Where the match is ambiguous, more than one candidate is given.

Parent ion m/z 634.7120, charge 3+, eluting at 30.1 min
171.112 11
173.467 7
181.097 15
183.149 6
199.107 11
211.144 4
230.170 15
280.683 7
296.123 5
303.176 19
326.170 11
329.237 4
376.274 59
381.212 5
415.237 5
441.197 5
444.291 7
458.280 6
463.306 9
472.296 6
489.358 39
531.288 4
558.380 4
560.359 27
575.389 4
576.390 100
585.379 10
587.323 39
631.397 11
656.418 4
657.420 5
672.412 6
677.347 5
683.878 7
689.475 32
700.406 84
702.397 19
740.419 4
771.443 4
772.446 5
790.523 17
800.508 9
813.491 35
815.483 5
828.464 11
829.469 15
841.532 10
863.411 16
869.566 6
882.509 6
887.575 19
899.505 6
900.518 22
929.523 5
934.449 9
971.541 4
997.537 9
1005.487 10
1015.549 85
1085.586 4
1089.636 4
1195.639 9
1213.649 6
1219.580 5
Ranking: {"[+229.1629]-VEEIISDPTLSLK[+229.1629]": "firm, 99%"}
Chemical formula: C80[13C]8H150N16[15N]2O27
Monoisotopic mass: 1901.1127 Da
Mass error: +0.8 ppm
Matched intensity: 68%
From protein: Ribosome-associated molecular chaperone SSB1 (SSB1, G0SCU5)
Protein positions: 554-566
Measured neutral mass: 1901.114 Da
Order not shown by the fragments: none
Fragment matches:
| m/z | ion |
|---|---|
| 576.390 | y3 |
| 1015.549 | b7 |
| 700.406 | b4 |
| 376.274 | y1 |
| 489.358 | y2 |
| 587.323 | b3 |
| 813.491 | b5 |
| 689.475 | y4 |
| 900.518 | b6 |
| 887.575 | y6 |
| 790.523 | y5 |
| 181.097 | internal PT-H2O |
| 230.170 | whole tag |
| 199.107 | internal PT |
| 171.112 | internal PT-CO |
| 997.537 | b7-H2O |
| 1195.639 | b9-H2O |
| 444.291 | y6++ |
| 882.509 | b6-H2O |
| 672.412 | a4 |
| 458.280 | b2 |
| 1213.649 | b9 |
| 869.566 | y6-H2O |
| 329.237 | b1 |
| 558.380 | y3-H2O |
| 1089.636 | y8 |
Probably co-isolated: [+229.1629]-IC[+57.0215]SSADAAVDPIDFPIAPSK[+229.1629], 4+, precursor 633.84. Ions: y2 463.306, y3 560.359, y4 631.397, b4 677.347, y6 841.532, b6 863.411, b7 934.449, b8 1005.487, b10 1219.580

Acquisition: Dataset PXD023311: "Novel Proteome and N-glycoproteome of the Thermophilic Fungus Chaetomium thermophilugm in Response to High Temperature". Source organism: Thermochaetoides thermophila. Conditions of this sample: strain: CGMCC 3.17990; material: mycelium; medium: CCM medium; time: 3 days growth; temperature: 30, 50 and 55 °C mixed in one TMT set; fraction: 18. Proteolysis: trypsin. Run on Q Exactive Plus, fragmented with HCD.